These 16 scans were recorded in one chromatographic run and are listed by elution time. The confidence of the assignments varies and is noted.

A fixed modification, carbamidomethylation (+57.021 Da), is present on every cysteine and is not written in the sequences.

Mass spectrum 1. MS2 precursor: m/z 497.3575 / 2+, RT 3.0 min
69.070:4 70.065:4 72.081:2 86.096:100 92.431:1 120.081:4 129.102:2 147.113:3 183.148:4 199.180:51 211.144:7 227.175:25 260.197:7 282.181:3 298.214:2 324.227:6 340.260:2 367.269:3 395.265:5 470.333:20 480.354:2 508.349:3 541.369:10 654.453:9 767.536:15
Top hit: no reliable match

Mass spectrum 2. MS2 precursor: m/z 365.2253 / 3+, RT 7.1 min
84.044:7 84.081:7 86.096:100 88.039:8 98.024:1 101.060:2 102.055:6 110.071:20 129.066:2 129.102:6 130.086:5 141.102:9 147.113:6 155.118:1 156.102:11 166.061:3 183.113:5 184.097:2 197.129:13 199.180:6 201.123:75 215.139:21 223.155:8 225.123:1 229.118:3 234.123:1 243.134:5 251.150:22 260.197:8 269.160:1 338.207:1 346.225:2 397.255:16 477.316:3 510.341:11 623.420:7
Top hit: DIELLIHLK
Match probability: 0.99
Theoretical neutral mass: 1092.6543 Da | Intensity explained: 85% | Stretches of unproven order: D1-I2, E3-L4
Peak annotations:
147.113 y(1)
260.197 y(2)
397.255 y(3)
510.341 y(4)
623.420 y(5)
229.118 b(2)
129.102 y(1)-H2O
130.086 y(1)-NH3
88.039 a(1)
201.123 a(2)
215.139 IE-CO internal
223.155 IH-CO internal
225.123 IE-H2O internal
243.134 IE internal
251.150 IH internal
477.316 LLIH internal
84.044 imm E-H2O
84.081 imm K-NH3
86.096 imm L/I
102.055 imm E
110.071 imm H

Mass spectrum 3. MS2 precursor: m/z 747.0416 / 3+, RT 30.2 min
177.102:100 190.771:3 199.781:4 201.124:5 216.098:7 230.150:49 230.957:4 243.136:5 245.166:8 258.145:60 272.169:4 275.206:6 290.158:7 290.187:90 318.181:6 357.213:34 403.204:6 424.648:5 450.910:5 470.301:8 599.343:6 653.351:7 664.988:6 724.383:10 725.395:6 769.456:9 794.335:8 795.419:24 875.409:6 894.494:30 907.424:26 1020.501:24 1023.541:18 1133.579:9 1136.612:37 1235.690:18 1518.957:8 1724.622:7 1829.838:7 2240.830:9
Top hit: unknown

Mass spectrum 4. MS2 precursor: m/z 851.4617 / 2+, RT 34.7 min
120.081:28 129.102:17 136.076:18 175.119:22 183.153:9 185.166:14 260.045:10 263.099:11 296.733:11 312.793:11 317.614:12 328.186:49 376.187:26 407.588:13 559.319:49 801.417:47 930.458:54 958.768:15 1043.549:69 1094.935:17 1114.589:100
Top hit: VLDFLALENQPTSVR
Match probability: 0.99
Theoretical neutral mass: 1700.9097 Da | Intensity explained: 78% | Species: Helicobacter pylori | Stretches of unproven order: V1-D3, F4-L5, N9-Q10, P11-V14
Peak annotations:
175.119 y(1)
559.319 y(5)
801.417 y(7)
930.458 y(8)
1043.549 y(9)
1114.589 y(10)
328.186 b(3)
185.166 a(2)
263.099 DF internal
376.187 LDF internal
120.081 imm F

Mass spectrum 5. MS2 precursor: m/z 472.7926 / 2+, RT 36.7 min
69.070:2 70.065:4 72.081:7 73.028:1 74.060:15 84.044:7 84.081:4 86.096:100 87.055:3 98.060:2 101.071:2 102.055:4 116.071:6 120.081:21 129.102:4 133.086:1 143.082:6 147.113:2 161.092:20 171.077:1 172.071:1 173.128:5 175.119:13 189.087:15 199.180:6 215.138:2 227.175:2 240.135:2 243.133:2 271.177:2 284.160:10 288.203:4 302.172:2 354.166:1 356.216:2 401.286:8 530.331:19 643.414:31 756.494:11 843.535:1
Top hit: TSILELLR
Match probability: 0.99
Theoretical neutral mass: 943.5702 Da | Intensity explained: 79% | Stretches of unproven order: none
Peak annotations:
175.119 y(1)
288.203 y(2)
401.286 y(3)
530.331 y(4)
643.414 y(5)
756.494 y(6)
843.535 y(7)
189.087 b(2)
302.172 b(3)
271.177 y(2)-NH3
171.077 b(2)-H2O
284.160 b(3)-H2O
74.060 a(1)
161.092 a(2)
199.180 IL-CO internal
215.138 LE-CO internal
227.175 IL internal
243.133 LE internal
356.216 ILE internal
84.044 imm E-H2O
86.096 imm L/I
102.055 imm E

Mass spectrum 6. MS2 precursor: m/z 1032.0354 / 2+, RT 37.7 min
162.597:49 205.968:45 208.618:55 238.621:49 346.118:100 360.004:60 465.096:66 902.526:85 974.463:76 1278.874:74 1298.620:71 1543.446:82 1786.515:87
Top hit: NACVIGGVFENPYPSVVLK
Match probability: 0.60
Runners-up: other 0.40
Peak annotations:
902.526 y(8)
346.118 b(3)

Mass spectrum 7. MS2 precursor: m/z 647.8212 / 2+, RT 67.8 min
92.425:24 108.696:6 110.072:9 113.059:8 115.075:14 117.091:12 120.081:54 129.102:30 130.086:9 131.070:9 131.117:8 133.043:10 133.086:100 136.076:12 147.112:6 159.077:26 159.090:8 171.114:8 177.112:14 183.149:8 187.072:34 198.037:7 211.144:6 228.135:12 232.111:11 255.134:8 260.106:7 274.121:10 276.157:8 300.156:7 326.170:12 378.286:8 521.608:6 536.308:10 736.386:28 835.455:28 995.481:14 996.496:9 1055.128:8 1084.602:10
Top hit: no reliable match

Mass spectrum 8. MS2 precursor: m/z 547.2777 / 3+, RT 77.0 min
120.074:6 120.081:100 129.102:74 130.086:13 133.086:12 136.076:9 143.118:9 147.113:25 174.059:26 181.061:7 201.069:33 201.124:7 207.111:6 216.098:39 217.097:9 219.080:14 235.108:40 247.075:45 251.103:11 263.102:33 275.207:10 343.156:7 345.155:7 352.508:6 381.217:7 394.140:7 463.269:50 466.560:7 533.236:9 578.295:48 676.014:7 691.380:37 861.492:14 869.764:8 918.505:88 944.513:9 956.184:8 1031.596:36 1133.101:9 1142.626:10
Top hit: MDFSQLGGLLDGMKK
Match probability: 0.99
Theoretical neutral mass: 1638.8109 Da | Intensity explained: 77% | Species: Helicobacter pylori | Stretches of unproven order: M1-D2, S4-Q5, G8-L9, G12-M13
Peak annotations:
147.113 y(1)
275.207 y(2)
463.269 y(4)
578.295 y(5)
691.380 y(6)
861.492 y(8)
918.505 y(9)
1031.596 y(10)
247.075 b(2)
394.140 b(3)
129.102 y(1)-H2O
130.086 y(1)-NH3
1142.626 y(11)-NH3
219.080 a(2)
207.111 FS-CO internal
216.098 SQ internal
217.097 FS-H2O internal
235.108 FS internal
263.102 DF internal
120.081 imm F

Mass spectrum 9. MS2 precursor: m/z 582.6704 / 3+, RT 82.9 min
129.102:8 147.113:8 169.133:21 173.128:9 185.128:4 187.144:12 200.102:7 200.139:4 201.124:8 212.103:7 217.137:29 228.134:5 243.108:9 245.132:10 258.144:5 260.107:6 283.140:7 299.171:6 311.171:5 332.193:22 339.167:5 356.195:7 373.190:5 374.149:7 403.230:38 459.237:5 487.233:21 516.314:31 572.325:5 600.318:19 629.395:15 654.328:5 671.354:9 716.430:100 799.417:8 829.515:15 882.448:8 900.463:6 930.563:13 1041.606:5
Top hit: unassigned

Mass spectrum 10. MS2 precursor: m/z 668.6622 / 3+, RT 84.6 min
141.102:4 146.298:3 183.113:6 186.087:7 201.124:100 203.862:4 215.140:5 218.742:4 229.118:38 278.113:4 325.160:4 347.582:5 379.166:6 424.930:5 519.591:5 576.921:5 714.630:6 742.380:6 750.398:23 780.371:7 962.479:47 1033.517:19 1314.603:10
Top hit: DLANYLGSHAPDLSMMIR
Match probability: 0.90
Theoretical neutral mass: 2002.9605 Da | Intensity explained: 74% | Stretches of unproven order: D1-L2, A3-H9, P11-D12, L13-R18
Peak annotations:
750.398 y(6)
962.479 y(8)
1033.517 y(9)
229.118 b(2)
201.124 a(2)
186.087 AN internal
278.113 NY internal

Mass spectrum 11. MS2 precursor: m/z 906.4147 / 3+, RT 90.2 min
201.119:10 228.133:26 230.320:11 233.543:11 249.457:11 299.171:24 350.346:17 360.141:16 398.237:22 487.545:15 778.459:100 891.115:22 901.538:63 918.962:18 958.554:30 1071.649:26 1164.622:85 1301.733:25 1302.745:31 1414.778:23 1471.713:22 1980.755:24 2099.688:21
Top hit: no confident match

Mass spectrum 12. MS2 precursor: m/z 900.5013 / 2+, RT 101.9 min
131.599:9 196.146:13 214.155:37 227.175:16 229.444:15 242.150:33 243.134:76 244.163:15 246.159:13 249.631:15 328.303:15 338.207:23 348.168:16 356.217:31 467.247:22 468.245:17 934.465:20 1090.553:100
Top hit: QILELIGVDFNLNSPK
Match probability: 0.90
Theoretical neutral mass: 1798.9829 Da | Intensity explained: 77% | Species: Helicobacter pylori | Stretches of unproven order: Q1-I2, L3-I6, G7-V8, D9-S14, P15-K16
Peak annotations:
244.163 y(2)
934.465 y(8)
1090.553 y(10)
242.150 b(2)
338.207 b(3)-NH3
467.247 b(4)-NH3
214.155 a(2)
227.175 IL internal
243.134 LE internal
356.217 ILE internal

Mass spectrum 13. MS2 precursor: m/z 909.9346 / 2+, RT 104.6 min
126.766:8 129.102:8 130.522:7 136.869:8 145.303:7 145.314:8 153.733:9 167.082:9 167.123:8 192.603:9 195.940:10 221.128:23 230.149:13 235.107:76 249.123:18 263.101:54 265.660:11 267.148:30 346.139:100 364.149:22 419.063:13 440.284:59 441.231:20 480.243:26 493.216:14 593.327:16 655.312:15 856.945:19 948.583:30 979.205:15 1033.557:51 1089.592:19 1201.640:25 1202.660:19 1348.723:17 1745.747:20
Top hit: no confident match

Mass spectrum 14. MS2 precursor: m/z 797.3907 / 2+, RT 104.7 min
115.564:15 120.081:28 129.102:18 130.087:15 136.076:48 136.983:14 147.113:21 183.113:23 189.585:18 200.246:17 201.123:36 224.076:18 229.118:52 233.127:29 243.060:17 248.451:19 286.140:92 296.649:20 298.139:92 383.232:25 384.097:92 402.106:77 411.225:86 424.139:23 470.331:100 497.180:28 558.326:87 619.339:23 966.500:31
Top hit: not identified

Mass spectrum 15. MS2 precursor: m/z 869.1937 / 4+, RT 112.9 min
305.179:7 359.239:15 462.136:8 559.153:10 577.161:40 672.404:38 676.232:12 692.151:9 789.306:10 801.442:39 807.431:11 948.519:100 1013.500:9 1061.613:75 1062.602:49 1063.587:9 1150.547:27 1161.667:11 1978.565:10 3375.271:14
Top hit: no peptide assigned

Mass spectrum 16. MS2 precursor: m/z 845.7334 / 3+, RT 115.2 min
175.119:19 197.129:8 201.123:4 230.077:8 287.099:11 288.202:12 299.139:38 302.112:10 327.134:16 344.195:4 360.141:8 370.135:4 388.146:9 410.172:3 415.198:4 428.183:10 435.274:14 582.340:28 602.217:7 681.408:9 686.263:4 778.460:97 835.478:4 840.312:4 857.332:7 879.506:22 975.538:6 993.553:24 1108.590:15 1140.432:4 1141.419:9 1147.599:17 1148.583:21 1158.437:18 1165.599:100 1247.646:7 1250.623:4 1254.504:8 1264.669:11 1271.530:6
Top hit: not identified

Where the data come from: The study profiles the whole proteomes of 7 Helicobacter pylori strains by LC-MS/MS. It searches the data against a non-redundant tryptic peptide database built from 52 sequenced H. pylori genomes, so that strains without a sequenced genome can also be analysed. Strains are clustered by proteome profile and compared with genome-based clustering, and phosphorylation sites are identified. Conditions of this sample: organism: Helicobacter pylori. Proteins were digested with trypsin.